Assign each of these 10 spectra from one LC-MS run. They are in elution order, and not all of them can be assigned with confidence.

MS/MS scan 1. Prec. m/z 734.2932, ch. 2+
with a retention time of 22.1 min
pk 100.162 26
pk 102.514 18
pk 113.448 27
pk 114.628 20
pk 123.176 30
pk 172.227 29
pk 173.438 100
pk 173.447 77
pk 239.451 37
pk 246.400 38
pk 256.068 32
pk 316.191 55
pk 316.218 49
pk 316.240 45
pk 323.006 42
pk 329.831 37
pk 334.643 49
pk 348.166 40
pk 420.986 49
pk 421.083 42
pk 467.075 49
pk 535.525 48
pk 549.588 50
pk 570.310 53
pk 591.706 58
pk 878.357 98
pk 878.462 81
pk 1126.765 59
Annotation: nothing assigned
Ranked matches: no peptide assigned
Measured neutral mass: 1466.572 Da

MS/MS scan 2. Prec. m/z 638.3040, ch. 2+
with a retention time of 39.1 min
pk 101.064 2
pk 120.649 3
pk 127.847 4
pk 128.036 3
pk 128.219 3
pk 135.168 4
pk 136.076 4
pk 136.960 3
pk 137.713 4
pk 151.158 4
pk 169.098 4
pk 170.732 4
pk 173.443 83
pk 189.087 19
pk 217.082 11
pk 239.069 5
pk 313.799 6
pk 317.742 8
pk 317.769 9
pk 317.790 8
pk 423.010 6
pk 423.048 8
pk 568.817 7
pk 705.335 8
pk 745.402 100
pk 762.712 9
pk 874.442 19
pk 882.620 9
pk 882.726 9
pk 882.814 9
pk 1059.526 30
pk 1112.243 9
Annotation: nothing assigned
Ranked matches: no confident match
Measured neutral mass: 1274.593 Da

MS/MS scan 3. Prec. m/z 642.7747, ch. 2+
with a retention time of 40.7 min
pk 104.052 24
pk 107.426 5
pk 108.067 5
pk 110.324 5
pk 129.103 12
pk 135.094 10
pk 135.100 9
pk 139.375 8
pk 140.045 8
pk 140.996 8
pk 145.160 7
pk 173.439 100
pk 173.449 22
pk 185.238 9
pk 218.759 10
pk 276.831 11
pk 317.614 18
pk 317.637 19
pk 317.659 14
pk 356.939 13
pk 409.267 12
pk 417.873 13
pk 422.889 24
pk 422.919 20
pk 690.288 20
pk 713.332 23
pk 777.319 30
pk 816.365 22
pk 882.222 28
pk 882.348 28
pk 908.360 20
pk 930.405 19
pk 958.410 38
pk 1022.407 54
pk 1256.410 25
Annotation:
104.052 → imm(M)
690.288 → b5
777.319 → b6
908.360 → b7
958.410 → b8-CH4SO
1022.407 → b8
Ranked matches:
#1 REM[Oxidation]EQSMNML (highly likely)
Mods: oxidation on M3; Formula: C49H85N15O19S3; Theoretical neutral mass: 1283.5308 Da; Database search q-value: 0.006; Protein match: Endoplasmic reticulum membrane protein complex subunit 7 (EMC7, Q9NPA0); Measured neutral mass: 1283.535 Da; Order not shown by the fragments: R1-Q5, M9-L10

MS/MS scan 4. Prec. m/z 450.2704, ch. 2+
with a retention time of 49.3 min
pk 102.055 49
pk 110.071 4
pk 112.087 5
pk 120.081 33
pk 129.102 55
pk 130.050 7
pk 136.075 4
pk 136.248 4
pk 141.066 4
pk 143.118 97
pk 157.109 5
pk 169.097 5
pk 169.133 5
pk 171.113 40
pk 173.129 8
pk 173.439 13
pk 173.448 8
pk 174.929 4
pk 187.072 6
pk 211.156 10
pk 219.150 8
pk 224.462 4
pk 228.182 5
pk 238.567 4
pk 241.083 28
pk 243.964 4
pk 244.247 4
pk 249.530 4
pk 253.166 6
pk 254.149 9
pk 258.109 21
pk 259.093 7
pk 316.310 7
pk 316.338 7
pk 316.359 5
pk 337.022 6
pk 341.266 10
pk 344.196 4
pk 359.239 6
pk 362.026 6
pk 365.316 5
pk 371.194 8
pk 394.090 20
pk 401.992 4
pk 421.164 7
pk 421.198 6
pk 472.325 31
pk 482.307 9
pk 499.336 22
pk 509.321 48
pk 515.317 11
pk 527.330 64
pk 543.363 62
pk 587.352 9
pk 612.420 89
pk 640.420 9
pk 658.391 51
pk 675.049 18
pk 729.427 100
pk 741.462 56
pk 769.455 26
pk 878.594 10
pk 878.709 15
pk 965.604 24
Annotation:
112.087 → imm(R-NH3)
143.118 → a2
171.113 → b2
258.109 → internal ADA
359.239 → y3
371.194 → internal ADAI
472.325 → y4
543.363 → y5
658.391 → y6
729.427 → y7
Ranked matches:
#1 AVADAILRA (almost certain)
Mods: none; Formula: C39H70N12O12; Theoretical neutral mass: 898.5236 Da; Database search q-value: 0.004; Protein match: Phospholipase D2 (PLD2, O14939); Measured neutral mass: 898.526 Da; Order not shown by the fragments: A1-V2, L7-A9

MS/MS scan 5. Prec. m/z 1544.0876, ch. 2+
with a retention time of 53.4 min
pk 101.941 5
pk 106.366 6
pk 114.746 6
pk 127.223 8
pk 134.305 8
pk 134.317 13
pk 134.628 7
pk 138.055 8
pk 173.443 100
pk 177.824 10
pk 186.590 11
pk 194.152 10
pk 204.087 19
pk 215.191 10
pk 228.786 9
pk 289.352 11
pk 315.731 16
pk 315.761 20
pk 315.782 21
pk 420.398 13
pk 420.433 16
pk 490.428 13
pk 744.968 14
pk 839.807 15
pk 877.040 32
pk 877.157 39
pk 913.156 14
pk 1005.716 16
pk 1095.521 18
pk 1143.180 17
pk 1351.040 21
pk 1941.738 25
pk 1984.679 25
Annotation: nothing assigned
Ranked matches: unknown
Measured neutral mass: 3086.161 Da

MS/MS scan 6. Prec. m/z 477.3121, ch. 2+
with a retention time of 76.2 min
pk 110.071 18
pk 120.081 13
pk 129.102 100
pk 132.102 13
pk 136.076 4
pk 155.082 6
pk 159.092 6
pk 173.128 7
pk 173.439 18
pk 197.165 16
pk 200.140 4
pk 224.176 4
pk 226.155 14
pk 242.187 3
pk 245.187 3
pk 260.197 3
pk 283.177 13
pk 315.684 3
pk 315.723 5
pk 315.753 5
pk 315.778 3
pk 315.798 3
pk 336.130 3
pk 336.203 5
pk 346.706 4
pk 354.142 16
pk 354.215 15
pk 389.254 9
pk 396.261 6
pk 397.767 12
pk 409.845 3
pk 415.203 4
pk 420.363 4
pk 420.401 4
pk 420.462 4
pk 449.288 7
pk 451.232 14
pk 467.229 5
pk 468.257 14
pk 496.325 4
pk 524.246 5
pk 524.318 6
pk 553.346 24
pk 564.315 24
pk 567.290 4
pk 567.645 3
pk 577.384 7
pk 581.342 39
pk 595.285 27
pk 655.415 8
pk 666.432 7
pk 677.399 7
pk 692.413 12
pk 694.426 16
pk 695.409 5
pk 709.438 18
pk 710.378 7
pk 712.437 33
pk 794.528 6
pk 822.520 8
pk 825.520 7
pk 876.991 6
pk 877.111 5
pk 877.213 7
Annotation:
132.102 → y1
224.176 → b2-H2O
242.187 → b2
245.187 → y2
346.706 → b7-NH3++
396.261 → b4
577.384 → b6-H2O
655.415 → y6
692.413 → b7-NH3
695.409 → y7-NH3
709.438 → b7
712.437 → y7
794.528 → a8
822.520 → b8
825.520 → y8
Ranked matches:
#1 KIGPKANLL (highly likely)
Mods: none; Formula: C44H80N12O11; Theoretical neutral mass: 952.6070 Da; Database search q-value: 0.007; Protein match: ATP-dependent DNA helicase Q1 (RECQL, P46063); Measured neutral mass: 952.610 Da; Order not shown by the fragments: K5-N7

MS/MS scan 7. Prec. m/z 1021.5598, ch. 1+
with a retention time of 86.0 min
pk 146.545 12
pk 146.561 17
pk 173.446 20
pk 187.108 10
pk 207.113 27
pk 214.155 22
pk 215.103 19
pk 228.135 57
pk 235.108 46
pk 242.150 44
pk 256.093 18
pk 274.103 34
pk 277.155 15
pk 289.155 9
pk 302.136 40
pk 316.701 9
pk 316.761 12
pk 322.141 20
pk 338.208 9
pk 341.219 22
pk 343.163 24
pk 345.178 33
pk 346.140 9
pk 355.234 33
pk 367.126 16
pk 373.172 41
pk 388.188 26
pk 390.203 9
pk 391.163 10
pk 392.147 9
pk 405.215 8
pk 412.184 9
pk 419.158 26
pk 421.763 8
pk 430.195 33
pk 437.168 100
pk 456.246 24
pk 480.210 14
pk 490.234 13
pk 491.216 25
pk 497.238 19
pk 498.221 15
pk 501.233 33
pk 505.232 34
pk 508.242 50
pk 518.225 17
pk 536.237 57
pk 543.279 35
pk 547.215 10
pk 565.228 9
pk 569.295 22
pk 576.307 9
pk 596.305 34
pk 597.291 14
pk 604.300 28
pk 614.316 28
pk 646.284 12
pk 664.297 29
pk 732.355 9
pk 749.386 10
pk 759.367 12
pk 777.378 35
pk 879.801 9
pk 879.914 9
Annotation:
207.113 → a2
235.108 → b2
256.093 → internal ASD-H2O
274.103 → internal ASD
302.136 → internal SDV
322.141 → b3
341.219 → internal VQL
343.163 → internal DVQ
355.234 → internal QLI
373.172 → internal ASDV
419.158 → b4-H2O
430.195 → internal SDVQ
437.168 → b4
456.246 → internal DVQL
508.242 → a5
518.225 → b5-H2O
536.237 → b5
646.284 → b6-H2O
664.297 → b6
749.386 → a7
759.367 → b7-H2O
777.378 → b7
Ranked matches:
#1 YASDVQLIL (highly likely)
Mods: none; Formula: C47H76N10O15; Theoretical neutral mass: 1020.5492 Da; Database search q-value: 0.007; Protein match: Ras association domain-containing protein 8 (RASSF8, Q8NHQ8); Measured neutral mass: 1020.553 Da; Order not shown by the fragments: Y1-A2

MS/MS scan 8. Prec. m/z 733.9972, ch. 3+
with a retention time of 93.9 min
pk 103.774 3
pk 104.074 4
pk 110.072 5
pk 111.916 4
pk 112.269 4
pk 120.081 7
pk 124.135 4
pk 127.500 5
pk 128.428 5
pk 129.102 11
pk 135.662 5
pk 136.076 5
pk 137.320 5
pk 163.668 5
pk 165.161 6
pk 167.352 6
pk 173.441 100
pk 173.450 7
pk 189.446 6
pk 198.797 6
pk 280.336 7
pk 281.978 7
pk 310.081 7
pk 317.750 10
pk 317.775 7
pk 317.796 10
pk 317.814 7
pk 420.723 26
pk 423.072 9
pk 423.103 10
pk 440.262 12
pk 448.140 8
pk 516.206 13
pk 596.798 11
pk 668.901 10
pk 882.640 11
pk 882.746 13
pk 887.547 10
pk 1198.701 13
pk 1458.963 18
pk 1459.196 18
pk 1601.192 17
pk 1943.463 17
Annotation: nothing assigned
Ranked matches: no peptide assigned
Measured neutral mass: 2198.970 Da

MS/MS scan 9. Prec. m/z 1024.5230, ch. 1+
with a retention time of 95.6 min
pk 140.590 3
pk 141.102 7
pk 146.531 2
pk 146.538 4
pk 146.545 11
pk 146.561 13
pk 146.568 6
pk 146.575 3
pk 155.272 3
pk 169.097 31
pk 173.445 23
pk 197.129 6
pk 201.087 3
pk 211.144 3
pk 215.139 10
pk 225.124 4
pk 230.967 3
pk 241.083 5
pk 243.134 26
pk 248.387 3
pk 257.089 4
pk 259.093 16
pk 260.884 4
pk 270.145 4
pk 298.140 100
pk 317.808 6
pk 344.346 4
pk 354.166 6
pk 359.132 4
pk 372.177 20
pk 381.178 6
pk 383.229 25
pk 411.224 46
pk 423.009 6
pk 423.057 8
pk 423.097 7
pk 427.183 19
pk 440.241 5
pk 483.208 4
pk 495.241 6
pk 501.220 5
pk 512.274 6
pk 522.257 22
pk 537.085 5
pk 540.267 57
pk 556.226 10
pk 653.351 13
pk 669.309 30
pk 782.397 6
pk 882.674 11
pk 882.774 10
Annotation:
215.139 → a2
243.134 → b2
372.177 → b3
411.224 → y3
501.220 → internal EELE
522.257 → y4-H2O
540.267 → y4
653.351 → y5
782.397 → y6
Ranked matches:
#1 IEELEKTY (highly likely)
Mods: none; Formula: C46H73N9O17; Theoretical neutral mass: 1023.5124 Da; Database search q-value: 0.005; Protein match: Dedicator of cytokinesis protein 10 (DOCK10, Q96BY6); Measured neutral mass: 1023.516 Da; Order not shown by the fragments: I1-E2, K6-Y8

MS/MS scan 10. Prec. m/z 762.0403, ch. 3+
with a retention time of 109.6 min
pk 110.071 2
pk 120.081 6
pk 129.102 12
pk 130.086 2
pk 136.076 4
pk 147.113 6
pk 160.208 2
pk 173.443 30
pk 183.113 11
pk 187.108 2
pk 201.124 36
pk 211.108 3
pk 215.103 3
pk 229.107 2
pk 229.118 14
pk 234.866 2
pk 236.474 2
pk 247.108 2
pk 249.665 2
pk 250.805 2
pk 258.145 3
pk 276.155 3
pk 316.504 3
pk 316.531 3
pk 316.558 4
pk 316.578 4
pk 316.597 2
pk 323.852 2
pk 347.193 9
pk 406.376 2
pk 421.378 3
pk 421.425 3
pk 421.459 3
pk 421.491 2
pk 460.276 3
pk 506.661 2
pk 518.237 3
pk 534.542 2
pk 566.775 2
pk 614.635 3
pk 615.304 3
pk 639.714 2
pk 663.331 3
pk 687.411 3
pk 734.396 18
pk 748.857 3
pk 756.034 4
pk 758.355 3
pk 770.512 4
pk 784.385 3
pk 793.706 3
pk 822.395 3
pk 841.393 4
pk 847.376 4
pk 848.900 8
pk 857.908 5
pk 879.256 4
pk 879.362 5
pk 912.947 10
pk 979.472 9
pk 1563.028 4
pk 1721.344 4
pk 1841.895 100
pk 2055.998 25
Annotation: nothing assigned
Ranked matches: not identified
Measured neutral mass: 2283.099 Da

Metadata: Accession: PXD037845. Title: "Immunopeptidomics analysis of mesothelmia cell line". organism=Homo sapiens. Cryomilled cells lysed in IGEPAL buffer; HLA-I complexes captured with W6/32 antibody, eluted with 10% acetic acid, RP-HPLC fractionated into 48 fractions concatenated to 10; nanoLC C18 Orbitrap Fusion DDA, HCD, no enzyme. No protease was used to prepare these peptides. Acquisition instrument: Orbitrap Fusion.